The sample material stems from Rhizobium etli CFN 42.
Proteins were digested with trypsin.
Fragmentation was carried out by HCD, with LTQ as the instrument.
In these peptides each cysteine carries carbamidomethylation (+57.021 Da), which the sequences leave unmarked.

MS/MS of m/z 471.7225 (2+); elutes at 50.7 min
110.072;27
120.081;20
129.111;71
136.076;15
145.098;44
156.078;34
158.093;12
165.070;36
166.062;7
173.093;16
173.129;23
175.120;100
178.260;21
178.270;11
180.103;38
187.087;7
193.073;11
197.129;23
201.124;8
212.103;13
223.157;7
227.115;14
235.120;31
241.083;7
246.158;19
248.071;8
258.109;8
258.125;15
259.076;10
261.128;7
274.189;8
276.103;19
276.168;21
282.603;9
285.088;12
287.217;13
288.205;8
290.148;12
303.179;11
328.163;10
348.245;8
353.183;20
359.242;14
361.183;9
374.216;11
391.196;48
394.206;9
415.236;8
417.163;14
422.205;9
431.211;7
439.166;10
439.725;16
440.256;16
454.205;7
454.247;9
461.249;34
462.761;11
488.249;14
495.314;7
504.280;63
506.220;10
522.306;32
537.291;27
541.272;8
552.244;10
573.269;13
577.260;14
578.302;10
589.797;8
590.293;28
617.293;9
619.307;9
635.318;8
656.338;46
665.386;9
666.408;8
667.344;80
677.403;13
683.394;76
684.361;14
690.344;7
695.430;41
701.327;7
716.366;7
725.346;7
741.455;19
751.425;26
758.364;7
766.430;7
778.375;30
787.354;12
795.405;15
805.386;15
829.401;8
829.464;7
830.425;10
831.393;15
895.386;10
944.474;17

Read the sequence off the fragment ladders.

The precursor sits at m/z 471.7225 with charge 2+, so the neutral mass is 941.430 Da.

Reading the y ions from the C-terminus, with water plus a proton (19.018) as the start:
y1 175.120: +156.102 = R
y2 290.148: +115.028 = D
y3 391.196: +101.048 = T
y4 504.280: +113.084 = L/I
y5 667.344: +163.064 = Y
y6 795.405: +128.061 = Q
Delta mass, final y ion to intact peptide (MH+): 147.03 = M(+15.99)

b ladder (N-terminus first), start = proton (1.007):
b2 276.103: +275.096 = a gap that may be M(+15.99) + Q (this step gives no order)
b3 439.166: +163.063 = Y

Answer: the peptide is M(+15.99)QYLTDR, with calculated mass 941.428 Da. The steps do not tell L from I, so the letters chosen there are not shown by the ladders.

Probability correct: 0.99
Assigned peaks: 175.120 (y1) | 667.344 (y5) | 504.280 (y4) | 391.196 (y3) | 778.375 (y6-NH3) | 276.103 (b2) | 439.725 (parent-CH4SO 2+) | 795.405 (y6) | 136.076 (imm(Y)) | 212.103 (b2-CH4SO) | 158.093 (y1-NH3) | 290.148 (y2) | 439.166 (b3) | 259.076 (b2-NH3)